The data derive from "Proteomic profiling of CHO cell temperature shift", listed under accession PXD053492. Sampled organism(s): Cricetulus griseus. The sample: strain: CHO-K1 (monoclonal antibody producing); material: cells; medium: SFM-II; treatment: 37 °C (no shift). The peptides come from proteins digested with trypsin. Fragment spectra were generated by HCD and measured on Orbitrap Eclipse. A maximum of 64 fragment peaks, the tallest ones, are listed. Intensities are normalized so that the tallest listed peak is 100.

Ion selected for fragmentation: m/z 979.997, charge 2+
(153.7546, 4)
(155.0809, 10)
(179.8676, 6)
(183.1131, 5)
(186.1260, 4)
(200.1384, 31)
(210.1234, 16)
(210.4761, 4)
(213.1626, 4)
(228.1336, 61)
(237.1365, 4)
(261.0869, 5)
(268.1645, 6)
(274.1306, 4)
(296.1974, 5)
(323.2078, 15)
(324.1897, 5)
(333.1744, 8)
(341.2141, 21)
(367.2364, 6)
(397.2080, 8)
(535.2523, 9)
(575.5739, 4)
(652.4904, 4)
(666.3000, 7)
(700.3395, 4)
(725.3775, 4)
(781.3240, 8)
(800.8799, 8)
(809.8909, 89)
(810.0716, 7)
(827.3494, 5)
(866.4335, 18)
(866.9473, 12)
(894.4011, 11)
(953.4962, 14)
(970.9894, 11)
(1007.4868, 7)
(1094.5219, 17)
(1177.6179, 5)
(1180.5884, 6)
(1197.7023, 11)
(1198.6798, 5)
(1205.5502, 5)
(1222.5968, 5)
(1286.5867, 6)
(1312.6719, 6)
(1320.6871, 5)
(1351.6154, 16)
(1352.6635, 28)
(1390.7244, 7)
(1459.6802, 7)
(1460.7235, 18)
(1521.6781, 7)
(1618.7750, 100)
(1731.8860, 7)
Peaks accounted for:
333.1744  y_3
535.2523  y_5
666.3000  y_6
781.3240  y_7
894.4011  y_8
1007.4868  y_9
1094.5219  y_10
1351.6154  y_12
1618.7750  y_15
809.8909  y_15²⁺
1731.8860  y_16
866.4335  y_16²⁺
228.1336  b_2
341.2141  b_3
1205.5502  y_11-NH3
800.8799  y_15-H2O²⁺
210.1234  b_2-H2O
323.2078  b_3-H2O
324.1897  b_3-NH3
200.1384  a_2
970.9894  prec-H2O²⁺
155.0809  int. PG
268.1645  int. IPG
397.2080  int. PGLE
Proposed peptide: QVIPGLEQSLLDMCVGEK [firm]
Mods: none; Molecular formula: C84H143N21O28S2; Monoisotopic mass: 1957.9853 Da; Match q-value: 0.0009; Protein: peptidylprolyl isomerase (Fkbp11, A0A9J7FAH4); Protein positions: 91-108; Observed mass: 1957.979 Da; Stretches of unproven order: Q1-V2, P4-L6, E7-Q8, C14-V15, G16-K18